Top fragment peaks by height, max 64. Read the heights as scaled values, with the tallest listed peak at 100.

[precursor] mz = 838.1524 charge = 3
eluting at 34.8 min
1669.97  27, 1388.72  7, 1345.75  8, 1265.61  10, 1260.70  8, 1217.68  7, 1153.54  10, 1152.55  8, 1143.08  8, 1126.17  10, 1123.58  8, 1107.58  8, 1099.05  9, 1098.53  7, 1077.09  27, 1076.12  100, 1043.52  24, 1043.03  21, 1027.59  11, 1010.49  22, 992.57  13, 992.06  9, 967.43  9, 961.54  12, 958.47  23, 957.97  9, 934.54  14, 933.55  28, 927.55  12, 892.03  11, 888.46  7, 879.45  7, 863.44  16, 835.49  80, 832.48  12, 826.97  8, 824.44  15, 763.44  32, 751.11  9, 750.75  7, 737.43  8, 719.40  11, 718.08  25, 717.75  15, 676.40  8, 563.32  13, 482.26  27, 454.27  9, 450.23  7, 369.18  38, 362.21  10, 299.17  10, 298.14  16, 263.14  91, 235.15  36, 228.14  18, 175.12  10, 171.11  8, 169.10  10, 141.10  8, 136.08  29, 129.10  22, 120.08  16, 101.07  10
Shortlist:
- VYVPAEAIPKVQNGLGISILSTSR, probability 0.98
Chemical formula: C113H190N30O34
Monoisotopic mass: 2511.4061 Da
Mass error: +11.7 ppm
Intensity explained: 64%
Cleavages seen: 15 of 23
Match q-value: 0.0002
Measured neutral mass: 2511.435 Da
Peak labels: 175.12 y1, 450.23 y4, 563.32 y5, 676.40 y6, 763.44 y7, 933.55 y9, 1217.68 y12, 1345.75 y13, 1669.97 y16, 835.49 y16^2, 892.03 y17^2, 927.55 y18^2, 992.06 y19^2, 1027.59 y20^2, 1076.12 y21^2, 717.75 y21^3, 263.14 b2, 362.21 b3, 826.97 y16-NH3^2, 235.15 a2, 832.48 prec-NH3^3, 141.10 int PA-CO, 169.10 int PA, 171.11 int GL, 228.14 int VQ, 298.14 int PAE, 369.18 int PAEA, 482.26 int PAEAI, 101.07 imm Q, 136.08 imm Y, 718.08 y21^3 iso1

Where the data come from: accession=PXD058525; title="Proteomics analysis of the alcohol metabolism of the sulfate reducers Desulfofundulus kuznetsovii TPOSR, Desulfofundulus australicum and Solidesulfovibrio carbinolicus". Conditions of this sample: material: cells; genotype: wild type; treatment: electron donor: ethanol; dose: 20 mM; medium: sulfate basal medium with cobalt and vitamin B12; time: mid-exponential phase. The digestion used trypsin. Spectra from Orbitrap Exploris 480, fragmentation method HCD.